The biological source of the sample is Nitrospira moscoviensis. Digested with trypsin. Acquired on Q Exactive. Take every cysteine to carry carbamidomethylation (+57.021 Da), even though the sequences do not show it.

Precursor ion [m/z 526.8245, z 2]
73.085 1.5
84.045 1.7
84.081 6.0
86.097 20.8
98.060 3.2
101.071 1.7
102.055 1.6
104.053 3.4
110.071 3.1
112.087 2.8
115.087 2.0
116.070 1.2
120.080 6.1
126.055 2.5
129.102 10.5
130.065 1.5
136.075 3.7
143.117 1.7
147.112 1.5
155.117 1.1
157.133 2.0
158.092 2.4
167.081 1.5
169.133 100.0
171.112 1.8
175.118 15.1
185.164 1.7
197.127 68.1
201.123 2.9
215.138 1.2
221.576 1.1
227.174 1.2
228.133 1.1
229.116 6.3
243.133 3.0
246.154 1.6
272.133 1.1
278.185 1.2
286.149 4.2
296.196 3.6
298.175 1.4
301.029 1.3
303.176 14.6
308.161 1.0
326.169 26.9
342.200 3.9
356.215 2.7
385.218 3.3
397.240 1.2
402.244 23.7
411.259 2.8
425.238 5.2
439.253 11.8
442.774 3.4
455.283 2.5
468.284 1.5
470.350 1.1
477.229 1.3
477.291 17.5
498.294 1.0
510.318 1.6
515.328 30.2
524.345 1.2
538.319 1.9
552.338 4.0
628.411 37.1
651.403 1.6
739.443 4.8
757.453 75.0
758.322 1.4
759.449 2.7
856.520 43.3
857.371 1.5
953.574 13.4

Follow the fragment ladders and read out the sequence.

Taking the precursor at m/z 526.8245 with its charge of 2+, we get a neutral mass of 1051.634 Da.

y series, C-terminal end first, starting from the mass of water plus a proton (19.018):
y1 175.118: +156.100 = R
y2 246.154: +71.036 = A
y3 303.176: +57.022 = G
y4 402.244: +99.068 = V
y5 515.328: +113.084 = L/I
y6 628.411: +113.083 = L/I
y7 757.453: +129.042 = E
y8 856.520: +99.067 = V
y9 953.574: +97.054 = P
The gap from the last y ion to the whole peptide (MH+) is 99.07, which corresponds to V

For the b series, read from the N-terminus and start from a proton (1.007):
b2 197.127: +196.120 = maybe P + V; order not shown
b3 296.196: +99.069 = V
b4 425.238: +129.042 = E
b5 538.319: +113.081 = L/I
b6 651.403: +113.084 = L/I

The match is VPVELLVGAR (calculated mass 1051.639 Da). Caveat: nothing in these steps tells L from I.

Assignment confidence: 0.99
Ion assignments:
84.045 → immonium E-H2O
86.097 → immonium L/I
102.055 → immonium E
112.087 → immonium R-NH3
158.092 → y1-NH3
169.133 → a2
175.118 → y1
197.127 → b2
201.123 → int VE-CO
215.138 → int EL-CO
227.174 → int LL
228.133 → int VGA
229.116 → int VE
243.133 → int EL
246.154 → y2
278.185 → b3-H2O
286.149 → y3-NH3
296.196 → b3
303.176 → y3
308.161 → int PVE-H2O
326.169 → int PVE
342.200 → int VEL
356.215 → int ELL
385.218 → y4-NH3
397.240 → a4
402.244 → y4
425.238 → b4
439.253 → int PVEL
455.283 → int VELL
468.284 → y9-H2O++
477.291 → y9++
515.328 → y5
538.319 → b5
552.338 → int PVELL
628.411 → y6
651.403 → b6
739.443 → y7-H2O
757.453 → y7
856.520 → y8
953.574 → y9